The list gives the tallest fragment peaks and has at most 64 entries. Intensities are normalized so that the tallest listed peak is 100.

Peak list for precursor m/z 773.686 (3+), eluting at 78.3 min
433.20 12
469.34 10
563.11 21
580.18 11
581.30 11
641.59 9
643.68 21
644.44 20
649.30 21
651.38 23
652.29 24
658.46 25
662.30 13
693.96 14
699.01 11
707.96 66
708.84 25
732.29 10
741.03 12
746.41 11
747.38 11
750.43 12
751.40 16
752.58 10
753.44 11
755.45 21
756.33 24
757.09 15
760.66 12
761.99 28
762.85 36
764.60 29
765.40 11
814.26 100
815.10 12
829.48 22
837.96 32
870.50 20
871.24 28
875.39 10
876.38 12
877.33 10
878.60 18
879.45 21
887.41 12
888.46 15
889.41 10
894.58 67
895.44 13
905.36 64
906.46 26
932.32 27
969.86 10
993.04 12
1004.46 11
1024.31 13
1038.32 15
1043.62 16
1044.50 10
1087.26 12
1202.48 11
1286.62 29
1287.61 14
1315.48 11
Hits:
1. KMEIDEEYYNVQDVNNTSK (0.99)
Modifications: none; Chemical formula: C98H151N25O38S; Explained intensity: 30%; Bond coverage: 9 of 18; Order not fixed by the main ion series: K1-E6, Y9-N10, Q12-D13, S18-K19
Fragment ions:
- 563.11: y5
- 641.59: y11^2
- 658.46: b10^2
- 662.30: y6
- 707.96: b11^2
- 746.41: b6
- 762.85: b12-H2O^2
- 829.48: b13^2
- 875.39: b7
- 887.41: y8-H2O
- 905.36: y8
- 906.46: y8 isotope
- 993.04: b16^2
- 1004.46: y9
- 1038.32: b8
- 1043.62: b17^2
- 1087.26: b18^2 or y18-H2O^2
- 1315.48: b10

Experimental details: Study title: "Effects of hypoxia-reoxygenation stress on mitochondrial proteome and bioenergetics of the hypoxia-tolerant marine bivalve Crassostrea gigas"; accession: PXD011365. organism=Magallana gigas. Sample conditions: material: gill mitochondria; extract: phosphoprotein-enriched mitochondrial proteins. Digested with trypsin. Acquired with CID fragmentation. Fragments were measured at unit resolution, so match them within 0.5 m/z.